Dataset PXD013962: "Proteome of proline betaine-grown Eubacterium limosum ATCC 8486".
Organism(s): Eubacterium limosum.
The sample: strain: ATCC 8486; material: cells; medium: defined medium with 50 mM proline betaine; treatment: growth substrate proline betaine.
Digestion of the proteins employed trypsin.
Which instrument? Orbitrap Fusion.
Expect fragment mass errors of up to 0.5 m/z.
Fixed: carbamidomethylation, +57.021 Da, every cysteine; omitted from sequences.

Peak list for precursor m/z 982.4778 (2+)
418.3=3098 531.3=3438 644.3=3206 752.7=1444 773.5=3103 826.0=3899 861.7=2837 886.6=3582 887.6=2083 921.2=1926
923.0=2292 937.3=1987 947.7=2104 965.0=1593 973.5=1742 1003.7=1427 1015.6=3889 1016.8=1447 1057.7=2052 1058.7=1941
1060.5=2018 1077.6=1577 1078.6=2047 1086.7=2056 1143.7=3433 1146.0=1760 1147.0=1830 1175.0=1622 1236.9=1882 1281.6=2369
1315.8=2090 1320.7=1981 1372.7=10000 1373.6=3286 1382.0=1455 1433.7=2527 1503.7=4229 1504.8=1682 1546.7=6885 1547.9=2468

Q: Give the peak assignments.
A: 418.3 is y4, 531.3 is y5 +I, 644.3 is y6 +L, 773.5 is y7 +E, 886.6 is y8 +L, 1015.6 is y9 +E, 1086.7 is y10 +A, 1143.7 is y11 +G, 1315.8 is y13 +GD, 1372.7 is y14 +G, 1503.7 is y15 +M, 752.7 is y15²⁺, 826.0 is y16²⁺ +F, 861.7 is y17²⁺ +A, 1078.6 is b11, 1320.7 is b13 +LE, 1433.7 is b14 +L, 1546.7 is b15 +I, 1060.5 is b11-H2O, 973.5 is prec-H2O²⁺, 887.6 is y8 13C, 1016.8 is y9 13C, 1373.6 is y14 13C, 1504.8 is y15 13C, 1547.9 is b15 13C

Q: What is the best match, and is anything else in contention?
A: EIAFMGGDGAELELIGDAR
How sure: 99%
Other candidates: none in contention